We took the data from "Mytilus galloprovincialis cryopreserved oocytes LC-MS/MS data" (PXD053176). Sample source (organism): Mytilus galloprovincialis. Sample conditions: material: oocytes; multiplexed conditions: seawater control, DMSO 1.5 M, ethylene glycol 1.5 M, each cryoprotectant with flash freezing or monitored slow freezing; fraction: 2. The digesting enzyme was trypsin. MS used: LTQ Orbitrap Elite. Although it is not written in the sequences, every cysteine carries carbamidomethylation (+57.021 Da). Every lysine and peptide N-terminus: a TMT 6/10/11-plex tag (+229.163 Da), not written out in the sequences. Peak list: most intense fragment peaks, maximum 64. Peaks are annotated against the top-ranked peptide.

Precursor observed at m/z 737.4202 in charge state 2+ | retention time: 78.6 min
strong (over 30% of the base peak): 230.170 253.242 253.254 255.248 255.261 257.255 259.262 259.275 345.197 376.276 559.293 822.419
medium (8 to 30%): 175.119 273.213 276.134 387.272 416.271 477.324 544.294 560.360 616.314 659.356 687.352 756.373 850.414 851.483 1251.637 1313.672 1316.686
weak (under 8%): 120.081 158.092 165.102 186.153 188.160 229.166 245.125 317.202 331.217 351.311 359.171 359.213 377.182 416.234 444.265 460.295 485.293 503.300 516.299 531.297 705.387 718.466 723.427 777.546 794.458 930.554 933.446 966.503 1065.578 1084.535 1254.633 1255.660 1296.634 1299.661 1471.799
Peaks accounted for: [(376.276, "y1+"), (477.324, "y2+"), (718.466, "y5+"), (930.554, "y7+"), (359.213, "b1+"), (416.234, "b2+"), (544.294, "b3+"), (756.373, "b5+"), (460.295, "y2-NH3+"), (331.217, "a1+"), (516.299, "a3+"), (230.170, "tag ion")]
ID: EGQPDAGLTK
Estimated probability: 90%
Also possible: -
Modified residues: only the fixed ones; Chemical formula: C58[13C]8H110N14[15N]2O21; Monoisotopic mass: 1472.8241 Da; Precursor error: +1.2 ppm; Matched intensity: 14%; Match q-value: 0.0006